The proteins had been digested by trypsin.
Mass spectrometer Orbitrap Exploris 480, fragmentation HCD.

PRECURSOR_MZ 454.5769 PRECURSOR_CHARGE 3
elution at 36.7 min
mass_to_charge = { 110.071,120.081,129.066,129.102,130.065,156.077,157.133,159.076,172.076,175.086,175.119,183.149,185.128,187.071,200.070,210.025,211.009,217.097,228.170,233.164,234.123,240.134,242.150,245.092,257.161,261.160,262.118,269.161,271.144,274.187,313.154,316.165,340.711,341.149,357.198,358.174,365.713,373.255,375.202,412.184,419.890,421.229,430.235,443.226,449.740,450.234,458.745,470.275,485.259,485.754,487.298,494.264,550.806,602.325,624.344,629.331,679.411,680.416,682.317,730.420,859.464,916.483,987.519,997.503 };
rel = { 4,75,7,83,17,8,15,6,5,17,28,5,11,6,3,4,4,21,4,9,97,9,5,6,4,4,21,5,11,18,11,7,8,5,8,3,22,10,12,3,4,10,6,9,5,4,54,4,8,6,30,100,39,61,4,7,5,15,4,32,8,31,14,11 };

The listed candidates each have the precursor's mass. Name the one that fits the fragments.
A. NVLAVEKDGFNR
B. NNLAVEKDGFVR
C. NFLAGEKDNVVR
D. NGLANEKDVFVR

C, which is NFLAGEKDNVVR. Matched b and y fragment ions: 2 for A, 3 for B, 17 for C and 3 for D.

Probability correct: 99%
Identified fragments: 175.119 is y1+, 274.187 is y2+, 373.255 is y3+, 487.298 is y4+, 602.325 is y5+, 730.420 is y6+, 365.713 is y6++, 859.464 is y7+, 430.235 is y7++, 916.483 is y8+, 458.745 is y8++, 987.519 is y9+, 494.264 is y9++, 550.806 is y10++, 624.344 is y11++, 262.118 is b2+, 375.202 is b3+, 257.161 is y2-NH3+, 470.275 is y4-NH3+, 421.229 is y7-H2O++, 449.740 is y8-H2O++, 450.234 is y8-NH3++, 485.754 is y9-NH3++, 245.092 is b2-NH3+, 358.174 is b3-NH3+, 234.123 is a2+, 129.066 is internal-AG, 157.133 is internal-LA-CO, 159.076 is internal-GE-CO, 185.128 is internal-LA, 187.071 is internal-GE, 233.164 is internal-FL-CO, 242.150 is internal-LAG, 261.160 is internal-FL, 120.081 is F immonium